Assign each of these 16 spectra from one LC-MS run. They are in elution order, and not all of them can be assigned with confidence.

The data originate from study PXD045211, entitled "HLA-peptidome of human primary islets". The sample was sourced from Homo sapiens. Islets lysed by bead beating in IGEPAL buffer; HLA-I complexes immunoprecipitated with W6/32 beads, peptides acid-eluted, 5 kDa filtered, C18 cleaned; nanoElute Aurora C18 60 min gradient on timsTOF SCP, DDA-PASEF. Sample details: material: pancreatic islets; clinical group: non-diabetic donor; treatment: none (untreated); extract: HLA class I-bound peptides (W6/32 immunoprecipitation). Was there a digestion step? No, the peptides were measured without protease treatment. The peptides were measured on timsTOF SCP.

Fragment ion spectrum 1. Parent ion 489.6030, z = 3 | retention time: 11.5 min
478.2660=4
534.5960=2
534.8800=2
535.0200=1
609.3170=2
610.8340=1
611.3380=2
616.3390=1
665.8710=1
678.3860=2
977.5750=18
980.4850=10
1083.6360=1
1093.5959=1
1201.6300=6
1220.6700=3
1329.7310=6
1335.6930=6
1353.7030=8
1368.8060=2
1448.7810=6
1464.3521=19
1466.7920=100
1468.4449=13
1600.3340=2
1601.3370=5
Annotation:
  678.3860 y(5)
  1201.6300 y(10)
  1329.7310 y(11)
  1220.6700 b(10)
  610.8340 b(10)^2
  1335.6930 b(11)
  1466.7920 precursor
Rank 1: HKSEVAHRFKDL [90%]
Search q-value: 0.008
Protein match: Albumin (ALB, P02768)
Protein's organism: Homo sapiens

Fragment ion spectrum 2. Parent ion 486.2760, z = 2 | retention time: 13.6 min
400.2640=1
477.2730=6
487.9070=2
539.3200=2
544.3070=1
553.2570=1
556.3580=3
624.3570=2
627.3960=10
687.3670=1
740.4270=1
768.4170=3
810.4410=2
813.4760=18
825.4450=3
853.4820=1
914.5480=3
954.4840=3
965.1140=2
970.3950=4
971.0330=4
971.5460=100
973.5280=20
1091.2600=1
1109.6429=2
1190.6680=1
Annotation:
  556.3580 y(5)
  627.3960 y(6)
  813.4760 y(7)
  768.4170 b(7)
  825.4450 b(8)
  740.4270 a(7)
  477.2730 precursor-H2O^2
  971.5460 precursor
Rank 1: GTWARPVGK [99%]
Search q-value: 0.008
Protein match: Phosphatidylinositol 4-phosphate 3-kinase C2 domain-containing subunit beta (PIK3C2B, O00750)
Protein's organism: Homo sapiens

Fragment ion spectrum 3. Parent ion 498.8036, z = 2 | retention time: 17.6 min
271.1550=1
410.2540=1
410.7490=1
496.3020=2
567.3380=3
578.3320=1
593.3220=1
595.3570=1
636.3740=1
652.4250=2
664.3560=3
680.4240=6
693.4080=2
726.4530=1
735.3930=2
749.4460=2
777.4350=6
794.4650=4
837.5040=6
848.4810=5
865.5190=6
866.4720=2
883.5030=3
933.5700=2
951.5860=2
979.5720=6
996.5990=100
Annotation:
  726.4530 y(7)
  271.1550 b(2)
  496.3020 b(4)
  567.3380 b(5)
  680.4240 b(6)
  794.4650 b(7)
  865.5190 b(8)
  777.4350 b(7)-NH3
  848.4810 b(8)-NH3
  652.4250 a(6)
  837.5040 a(8)
  996.5990 precursor
Rank 1: NRPKALNAL [98%]
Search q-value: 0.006
Protein match: Enoyl-CoA hydratase, mitochondrial (ECHS1, P30084)
Protein's organism: Homo sapiens

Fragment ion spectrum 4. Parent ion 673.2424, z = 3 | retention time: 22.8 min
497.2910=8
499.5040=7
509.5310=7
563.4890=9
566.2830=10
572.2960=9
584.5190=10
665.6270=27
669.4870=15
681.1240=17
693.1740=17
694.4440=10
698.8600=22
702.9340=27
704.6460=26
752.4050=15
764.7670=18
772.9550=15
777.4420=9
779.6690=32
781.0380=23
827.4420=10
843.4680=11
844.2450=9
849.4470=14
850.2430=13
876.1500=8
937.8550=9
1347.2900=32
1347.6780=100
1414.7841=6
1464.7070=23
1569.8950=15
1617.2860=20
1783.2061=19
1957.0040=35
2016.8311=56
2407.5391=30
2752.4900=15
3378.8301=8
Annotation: none
Rank 1: unknown

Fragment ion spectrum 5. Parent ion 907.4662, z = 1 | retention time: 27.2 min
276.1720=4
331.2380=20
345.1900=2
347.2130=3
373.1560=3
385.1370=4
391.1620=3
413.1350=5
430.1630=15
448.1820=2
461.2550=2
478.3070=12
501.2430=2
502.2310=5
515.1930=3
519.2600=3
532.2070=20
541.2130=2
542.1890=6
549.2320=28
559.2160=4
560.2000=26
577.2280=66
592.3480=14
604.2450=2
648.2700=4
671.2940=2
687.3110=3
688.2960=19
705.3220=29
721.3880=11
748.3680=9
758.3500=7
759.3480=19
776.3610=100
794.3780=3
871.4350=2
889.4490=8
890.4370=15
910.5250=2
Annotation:
  331.2380 y(3)
  478.3070 y(4)
  592.3480 y(5)
  721.3880 y(6)
  430.1630 b(4)
  577.2280 b(5)
  705.3220 b(6)
  776.3610 b(7)
  413.1350 b(4)-NH3
  559.2160 b(5)-H2O
  560.2000 b(5)-NH3
  687.3110 b(6)-H2O
  688.2960 b(6)-NH3
  758.3500 b(7)-H2O
  759.3480 b(7)-NH3
  549.2320 a(5)
  748.3680 a(7)
  889.4490 precursor-H2O
  890.4370 precursor-NH3
  276.1720 int. FK
  347.2130 int. FKA
  373.1560 int. ENF-H2O
  391.1620 int. ENF
  461.2550 int. NFKA
  519.2600 int. ENFK
Rank 1: GEENFKAL [95%]
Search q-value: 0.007
Protein match: Albumin (ALB, P02768)
Protein's organism: Homo sapiens

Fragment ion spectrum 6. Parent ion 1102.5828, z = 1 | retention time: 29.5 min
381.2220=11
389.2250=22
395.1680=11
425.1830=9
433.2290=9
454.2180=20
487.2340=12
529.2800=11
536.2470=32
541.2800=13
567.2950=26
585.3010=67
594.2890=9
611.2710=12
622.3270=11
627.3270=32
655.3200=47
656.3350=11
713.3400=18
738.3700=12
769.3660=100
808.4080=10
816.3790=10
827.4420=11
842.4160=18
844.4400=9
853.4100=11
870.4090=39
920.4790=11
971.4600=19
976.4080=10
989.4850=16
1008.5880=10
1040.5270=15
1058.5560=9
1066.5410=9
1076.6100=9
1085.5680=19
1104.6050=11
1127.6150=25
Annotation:
  585.3010 y(5)
  842.4160 y(7)
  389.2250 b(3)
  655.3200 b(5)
  769.3660 b(6)
  870.4090 b(7)
  971.4600 b(8)
  567.2950 y(5)-H2O
  627.3270 a(5)
  395.1680 int. QEH
Rank 1: FLQEHNTTL [90%]
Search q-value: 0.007
Protein match: Protein Daple (CCDC88C, Q9P219)
Protein's organism: Homo sapiens

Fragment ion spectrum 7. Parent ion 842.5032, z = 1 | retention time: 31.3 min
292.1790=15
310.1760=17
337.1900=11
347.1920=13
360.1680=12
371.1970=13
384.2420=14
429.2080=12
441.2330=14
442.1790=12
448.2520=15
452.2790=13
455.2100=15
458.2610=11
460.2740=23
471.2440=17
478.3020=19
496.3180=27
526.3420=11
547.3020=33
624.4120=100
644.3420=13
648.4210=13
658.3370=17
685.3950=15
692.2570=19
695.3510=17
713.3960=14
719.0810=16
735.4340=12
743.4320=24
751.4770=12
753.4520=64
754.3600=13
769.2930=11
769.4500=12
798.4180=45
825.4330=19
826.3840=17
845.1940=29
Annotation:
  347.1920 y(3)
  460.2740 y(4)
  547.3020 y(5)
  743.4320 y(7)
  496.3180 b(5)
  624.4120 b(6)
  753.4520 b(7)
  478.3020 b(5)-H2O
  735.4340 b(7)-H2O
  458.2610 int. SLKE
Rank 1: VPVSLKEA [95%]
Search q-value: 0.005
Protein match: Spectrin beta chain, non-erythrocytic 1 (SPTBN1, Q01082)
Protein's organism: Homo sapiens

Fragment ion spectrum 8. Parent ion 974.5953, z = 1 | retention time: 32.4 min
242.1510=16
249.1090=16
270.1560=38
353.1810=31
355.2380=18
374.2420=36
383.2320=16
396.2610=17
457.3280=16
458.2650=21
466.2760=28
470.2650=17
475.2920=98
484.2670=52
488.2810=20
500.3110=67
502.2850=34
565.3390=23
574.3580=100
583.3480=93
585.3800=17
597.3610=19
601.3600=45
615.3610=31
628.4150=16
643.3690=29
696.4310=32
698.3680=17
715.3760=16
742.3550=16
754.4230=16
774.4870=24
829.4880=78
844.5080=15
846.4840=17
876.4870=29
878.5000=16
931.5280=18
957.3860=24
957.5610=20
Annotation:
  374.2420 y(3)
  475.2920 y(4)
  574.3580 y(5)
  774.4870 y(7)
  500.3110 b(5)
  601.3600 b(6)
  458.2650 y(4)-NH3
  383.2320 b(4)-H2O
  583.3480 b(6)-H2O
  696.4310 b(7)-H2O
  957.5610 precursor-NH3
Rank 1: LSSLVTLNK [95%]
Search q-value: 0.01
Protein match: Rho guanine nucleotide exchange factor 7 (ARHGEF7, Q14155)
Protein's organism: Homo sapiens

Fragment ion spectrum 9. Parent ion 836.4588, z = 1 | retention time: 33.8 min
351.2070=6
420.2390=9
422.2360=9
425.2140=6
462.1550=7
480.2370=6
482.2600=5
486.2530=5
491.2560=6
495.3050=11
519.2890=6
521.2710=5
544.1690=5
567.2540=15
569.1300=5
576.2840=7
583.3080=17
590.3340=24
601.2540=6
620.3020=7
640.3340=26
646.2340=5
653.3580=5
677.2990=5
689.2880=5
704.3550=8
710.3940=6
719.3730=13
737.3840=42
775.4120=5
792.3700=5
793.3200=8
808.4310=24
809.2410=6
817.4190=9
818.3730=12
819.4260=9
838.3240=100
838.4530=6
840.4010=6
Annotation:
  486.2530 y(5)
  583.3080 y(6)
  640.3340 y(7)
  737.3840 y(8)
  351.2070 b(4)
  519.2890 b(6)
  590.3340 b(7)
  719.3730 b(8)
  819.4260 precursor-NH3
  491.2560 int. PGPPAA
Rank 1: VPGPPAAEV [98%]
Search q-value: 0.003
Protein match: Zinc finger and BTB domain-containing protein 38 (ZBTB38, Q8NAP3)
Protein's organism: Homo sapiens

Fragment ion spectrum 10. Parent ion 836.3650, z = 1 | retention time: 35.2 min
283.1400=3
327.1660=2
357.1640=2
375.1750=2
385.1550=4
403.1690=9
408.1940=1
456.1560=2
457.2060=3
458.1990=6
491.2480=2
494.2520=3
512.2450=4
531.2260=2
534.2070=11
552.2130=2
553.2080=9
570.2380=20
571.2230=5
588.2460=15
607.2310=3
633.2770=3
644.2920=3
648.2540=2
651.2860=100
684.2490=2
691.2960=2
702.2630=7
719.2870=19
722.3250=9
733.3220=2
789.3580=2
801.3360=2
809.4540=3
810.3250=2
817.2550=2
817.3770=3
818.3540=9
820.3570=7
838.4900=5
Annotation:
  651.2860 y(6)
  722.3250 y(7)
  283.1400 b(3)
  457.2060 b(5)
  588.2460 b(6)
  719.2870 b(7)
  633.2770 y(6)-H2O
  570.2380 b(6)-H2O
  571.2230 b(6)-NH3
  702.2630 b(7)-NH3
  691.2960 a(7)
  818.3540 precursor-H2O
  403.1690 int. PSSM
  534.2070 int. PSSMM
Rank 1: NAPSSMMV [95%]
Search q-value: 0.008
Protein match: Mothers against decapentaplegic homolog 4 (SMAD4, Q13485)
Protein's organism: Homo sapiens

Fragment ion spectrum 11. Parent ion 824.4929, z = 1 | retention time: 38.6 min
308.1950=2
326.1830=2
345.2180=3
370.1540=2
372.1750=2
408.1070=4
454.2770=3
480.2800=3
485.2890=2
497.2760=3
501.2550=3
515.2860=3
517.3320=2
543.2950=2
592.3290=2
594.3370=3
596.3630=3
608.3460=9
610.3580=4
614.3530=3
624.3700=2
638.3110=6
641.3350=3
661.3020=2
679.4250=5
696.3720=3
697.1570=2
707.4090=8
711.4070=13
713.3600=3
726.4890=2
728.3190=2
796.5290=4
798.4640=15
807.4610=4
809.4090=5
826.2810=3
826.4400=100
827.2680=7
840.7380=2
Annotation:
  345.2180 y(3)
  614.3530 y(6)
  711.4070 y(7)
  308.1950 b(3)
  480.2800 b(5)
  608.3460 b(6)
  707.4090 b(7)
  596.3630 y(6)-H2O
  679.4250 a(7)
  807.4610 precursor-NH3
Rank 1: LPPATQVV [95%]
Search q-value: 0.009
Protein match: Eukaryotic initiation factor 4A-III (EIF4A3, P38919)
Protein's organism: Homo sapiens

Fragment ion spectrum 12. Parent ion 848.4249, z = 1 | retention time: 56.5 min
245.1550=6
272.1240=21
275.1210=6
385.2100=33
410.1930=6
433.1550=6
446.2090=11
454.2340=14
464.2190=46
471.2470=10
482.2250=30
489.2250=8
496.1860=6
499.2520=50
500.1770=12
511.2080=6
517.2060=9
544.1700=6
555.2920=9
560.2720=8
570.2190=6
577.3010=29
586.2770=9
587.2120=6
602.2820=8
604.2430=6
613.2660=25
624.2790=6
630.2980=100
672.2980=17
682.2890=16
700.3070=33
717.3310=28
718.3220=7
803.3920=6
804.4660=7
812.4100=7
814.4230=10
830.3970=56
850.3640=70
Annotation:
  464.2190 y(4)
  577.3010 y(5)
  272.1240 b(3)
  385.2100 b(4)
  499.2520 b(5)
  630.2980 b(6)
  717.3310 b(7)
  446.2090 y(4)-H2O
  560.2720 y(5)-NH3
  482.2250 b(5)-NH3
  613.2660 b(6)-NH3
  700.3070 b(7)-NH3
  830.3970 precursor-H2O
  718.3220 b(7) 13C
Rank 1: DGVINMSI [95%]
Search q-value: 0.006
Protein match: Bifunctional 3'-phosphoadenosine 5'-phosphosulfate synthase 2 (PAPSS2, O95340)
Protein's organism: Homo sapiens

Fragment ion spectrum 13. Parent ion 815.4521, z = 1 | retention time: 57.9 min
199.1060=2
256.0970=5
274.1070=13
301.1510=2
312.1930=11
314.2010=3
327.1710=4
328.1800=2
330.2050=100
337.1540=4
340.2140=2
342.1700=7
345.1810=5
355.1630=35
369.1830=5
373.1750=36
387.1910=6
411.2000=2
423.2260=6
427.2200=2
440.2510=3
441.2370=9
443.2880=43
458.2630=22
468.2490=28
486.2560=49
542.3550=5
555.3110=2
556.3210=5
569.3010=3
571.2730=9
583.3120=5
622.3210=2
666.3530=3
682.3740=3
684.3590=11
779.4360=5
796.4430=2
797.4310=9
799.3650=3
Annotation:
  330.2050 y(3)
  443.2880 y(4)
  542.3550 y(5)
  274.1070 b(3)
  373.1750 b(4)
  486.2560 b(5)
  583.3120 b(6)
  684.3590 b(7)
  312.1930 y(3)-H2O
  355.1630 b(4)-H2O
  468.2490 b(5)-H2O
  666.3530 b(7)-H2O
  345.1810 a(4)
  458.2630 a(5)
  555.3110 a(6)
  797.4310 precursor-H2O
  199.1060 int. PT
Rank 1: DGTVLPTL [95%]
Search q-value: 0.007
Protein match: Pogo transposable element with ZNF domain (POGZ, Q7Z3K3)
Protein's organism: Homo sapiens

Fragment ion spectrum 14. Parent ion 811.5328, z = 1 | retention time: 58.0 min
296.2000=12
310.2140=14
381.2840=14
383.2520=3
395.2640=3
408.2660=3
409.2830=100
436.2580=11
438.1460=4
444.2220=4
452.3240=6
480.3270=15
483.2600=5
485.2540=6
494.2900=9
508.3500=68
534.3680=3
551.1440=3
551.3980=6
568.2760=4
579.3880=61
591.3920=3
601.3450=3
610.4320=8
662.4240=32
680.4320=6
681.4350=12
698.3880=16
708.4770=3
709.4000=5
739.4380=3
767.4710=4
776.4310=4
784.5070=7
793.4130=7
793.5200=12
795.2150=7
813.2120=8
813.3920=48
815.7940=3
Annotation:
  296.2000 b(3)
  409.2830 b(4)
  508.3500 b(5)
  579.3880 b(6)
  680.4320 b(7)
  662.4240 b(7)-H2O
  381.2840 a(4)
  551.3980 a(6)
  793.5200 precursor-H2O
  310.2140 int. PVI
  480.3270 int. PVIVA
Rank 1: VPVIVATI [90%]
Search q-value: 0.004
Protein match: ATP-dependent DNA helicase Q5 (RECQL5, O94762)
Protein's organism: Homo sapiens

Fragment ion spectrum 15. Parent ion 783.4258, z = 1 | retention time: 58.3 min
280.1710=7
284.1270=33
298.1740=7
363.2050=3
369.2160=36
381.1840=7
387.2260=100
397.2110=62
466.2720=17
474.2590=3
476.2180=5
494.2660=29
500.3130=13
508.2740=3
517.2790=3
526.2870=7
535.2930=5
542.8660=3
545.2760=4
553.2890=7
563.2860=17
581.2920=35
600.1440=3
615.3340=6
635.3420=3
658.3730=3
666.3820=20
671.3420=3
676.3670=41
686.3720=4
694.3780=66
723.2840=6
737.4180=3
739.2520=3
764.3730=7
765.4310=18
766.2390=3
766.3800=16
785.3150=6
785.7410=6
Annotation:
  387.2260 y(4)
  500.3130 y(5)
  615.3340 y(6)
  686.3720 y(7)
  284.1270 b(3)
  397.2110 b(4)
  494.2660 b(5)
  581.2920 b(6)
  694.3780 b(7)
  369.2160 y(4)-H2O
  563.2860 b(6)-H2O
  676.3670 b(7)-H2O
  466.2720 a(5)
  666.3820 a(7)
  765.4310 precursor-H2O
  280.1710 int. LPS-H2O
  298.1740 int. LPS
Rank 1: PADLPSLA [99%]
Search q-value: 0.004
Protein match: Albumin (ALB, P02768)
Protein's organism: Homo sapiens

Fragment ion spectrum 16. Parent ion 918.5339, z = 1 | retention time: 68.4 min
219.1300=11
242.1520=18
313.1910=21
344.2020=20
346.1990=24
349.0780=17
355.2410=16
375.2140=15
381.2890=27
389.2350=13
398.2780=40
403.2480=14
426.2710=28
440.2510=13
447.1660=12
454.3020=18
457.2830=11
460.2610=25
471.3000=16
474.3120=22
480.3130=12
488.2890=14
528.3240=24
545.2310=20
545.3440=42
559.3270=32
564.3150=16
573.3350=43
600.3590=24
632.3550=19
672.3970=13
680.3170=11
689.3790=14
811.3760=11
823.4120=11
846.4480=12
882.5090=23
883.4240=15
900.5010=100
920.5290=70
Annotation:
  346.1990 y(3)
  564.3150 y(5)
  242.1520 b(3)
  355.2410 b(4)
  426.2710 b(5)
  573.3350 b(6)
  672.3970 b(7)
  398.2780 a(5)
  545.3440 a(6)
  900.5010 precursor-H2O
Rank 1: ALGIAFVEV [85%]; else AVLAAFVEV [5%]
The fragments do not clearly separate these candidates.
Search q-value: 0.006
Protein match: CD63 antigen (CD63, P08962)
Protein's organism: Homo sapiens